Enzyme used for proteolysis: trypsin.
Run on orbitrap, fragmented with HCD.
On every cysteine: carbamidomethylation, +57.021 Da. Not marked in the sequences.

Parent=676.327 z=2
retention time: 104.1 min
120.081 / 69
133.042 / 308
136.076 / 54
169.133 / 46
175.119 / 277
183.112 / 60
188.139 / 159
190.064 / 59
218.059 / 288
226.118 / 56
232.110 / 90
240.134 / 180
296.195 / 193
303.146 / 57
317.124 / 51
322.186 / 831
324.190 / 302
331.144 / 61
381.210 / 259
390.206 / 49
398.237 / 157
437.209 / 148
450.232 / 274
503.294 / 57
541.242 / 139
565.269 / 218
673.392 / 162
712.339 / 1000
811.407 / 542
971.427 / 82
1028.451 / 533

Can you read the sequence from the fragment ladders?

Precursor record: m/z 676.327 | charge 2+ | neutral mass 1350.639 Da.

y ions read from the C-terminal end; the starting point is water plus a proton (19.018):
y1 175.119: +156.101 = R
y2 322.186: +147.067 = F
y3 437.209: +115.023 = D
y4 565.269: +128.060 = Q
y5 712.339: +147.070 = F
y6 811.407: +99.068 = V
y7 971.427: +160.020 = C(+57.02)
y8 1028.451: +57.024 = G
Subtracting the last y ion from MH+: 323.20 = a gap, left open

Here is the b series, read from the N-terminus and starting from a proton (1.007):
b ion 324.190: +323.183 = a gap, left open
b ion 381.210: +57.020 = G
b ion 541.242: +160.032 = C(+57.02)

Combined: <gap 323.183>GCVFQDFR. These steps give only the mass of each gap.

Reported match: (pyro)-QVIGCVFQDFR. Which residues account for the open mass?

- (pyro)-QVI: calculated 323.185, observed 323.183
Calculated mass 1350.639 Da; observed 1350.639 Da.

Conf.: 0.99
Explained peaks: 120.081 = imm(F), 133.042 = imm(C(cam)), 175.119 = y1+, 183.112 = a2+, 190.064 = int(GC-CO), 218.059 = int(GC), 296.195 = a3+, 317.124 = int(GCV), 322.186 = y2+, 324.190 = b3+, 331.144 = int(IGC), 381.210 = b4+, 437.209 = y3+, 541.242 = b5+, 565.269 = y4+, 712.339 = y5+, 811.407 = y6+, 971.427 = y7+, 1028.451 = y8+